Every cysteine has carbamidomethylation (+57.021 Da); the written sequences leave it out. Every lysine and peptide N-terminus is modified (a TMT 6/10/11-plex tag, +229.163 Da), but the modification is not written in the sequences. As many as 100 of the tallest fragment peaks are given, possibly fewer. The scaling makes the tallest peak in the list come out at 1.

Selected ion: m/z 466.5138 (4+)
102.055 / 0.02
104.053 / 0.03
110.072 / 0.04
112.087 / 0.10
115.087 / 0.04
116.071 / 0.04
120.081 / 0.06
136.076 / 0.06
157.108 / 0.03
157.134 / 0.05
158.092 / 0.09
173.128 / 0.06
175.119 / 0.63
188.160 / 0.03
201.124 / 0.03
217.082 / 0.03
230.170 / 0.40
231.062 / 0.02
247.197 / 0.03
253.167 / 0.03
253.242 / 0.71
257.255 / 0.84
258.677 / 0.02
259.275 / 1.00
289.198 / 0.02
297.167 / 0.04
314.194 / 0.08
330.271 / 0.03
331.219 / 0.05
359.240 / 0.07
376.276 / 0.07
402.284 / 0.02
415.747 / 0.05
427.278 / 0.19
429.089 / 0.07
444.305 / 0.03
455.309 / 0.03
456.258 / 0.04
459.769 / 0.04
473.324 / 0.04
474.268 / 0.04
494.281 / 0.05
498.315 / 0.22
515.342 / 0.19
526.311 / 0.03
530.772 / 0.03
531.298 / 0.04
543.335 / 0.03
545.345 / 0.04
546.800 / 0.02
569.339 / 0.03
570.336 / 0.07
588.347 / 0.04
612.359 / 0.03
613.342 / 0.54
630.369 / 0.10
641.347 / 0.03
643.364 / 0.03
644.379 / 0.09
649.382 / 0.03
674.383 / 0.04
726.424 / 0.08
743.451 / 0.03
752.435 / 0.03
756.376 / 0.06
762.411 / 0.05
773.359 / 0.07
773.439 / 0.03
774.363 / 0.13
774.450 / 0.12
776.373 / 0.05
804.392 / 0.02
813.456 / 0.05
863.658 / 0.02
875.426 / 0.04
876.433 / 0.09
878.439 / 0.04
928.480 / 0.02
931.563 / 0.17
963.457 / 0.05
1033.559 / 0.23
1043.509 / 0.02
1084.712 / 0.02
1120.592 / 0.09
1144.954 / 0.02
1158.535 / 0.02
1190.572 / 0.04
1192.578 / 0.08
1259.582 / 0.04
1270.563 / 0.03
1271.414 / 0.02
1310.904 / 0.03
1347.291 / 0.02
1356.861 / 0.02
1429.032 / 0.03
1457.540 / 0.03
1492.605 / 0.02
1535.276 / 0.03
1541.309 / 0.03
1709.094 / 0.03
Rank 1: KTDDDSIDALRR
Match probability: 99%
Mods: only the fixed ones
Precursor error: -0.1 ppm
Organism: Mytilus galloprovincialis
Order taken from the database: K1-D3
Assigned peaks: [(175.12, "y1"), (331.22, "y2"), (444.31, "y3"), (515.34, "y4"), (630.37, "y5"), (743.45, "y6"), (415.75, "y7^2"), (530.77, "y9^2"), (459.77, "b4^2"), (1033.56, "b5"), (1120.59, "b6"), (157.11, "y1-H2O"), (158.09, "y1-NH3"), (314.19, "y2-NH3"), (427.28, "y3-NH3"), (498.32, "y4-NH3"), (612.36, "y5-H2O"), (613.34, "y5-NH3"), (726.42, "y6-NH3"), (813.46, "y7-NH3"), (928.48, "y8-NH3"), (1043.51, "y9-NH3"), (1158.54, "y10-NH3"), (1259.58, "y11-NH3"), (456.26, "int(DALR)"), (112.09, "immonium R-NH3"), (230.17, "tag ion")]

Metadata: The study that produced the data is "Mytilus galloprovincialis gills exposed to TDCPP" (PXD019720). The sample material stems from Mytilus galloprovincialis. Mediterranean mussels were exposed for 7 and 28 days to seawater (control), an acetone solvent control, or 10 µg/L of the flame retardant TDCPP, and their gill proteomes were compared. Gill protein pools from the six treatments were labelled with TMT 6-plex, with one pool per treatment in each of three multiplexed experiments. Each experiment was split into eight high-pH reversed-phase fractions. Sample conditions: run type: fraction series; material: gills; mixed conditions: control, solvent control (acetone) and TDCPP 10 µg/L at 7 and 28 days; extract: high pH reversed-phase peptide fraction; fraction: fraction 3. The proteins had been digested by trypsin. Run on LTQ Orbitrap Elite.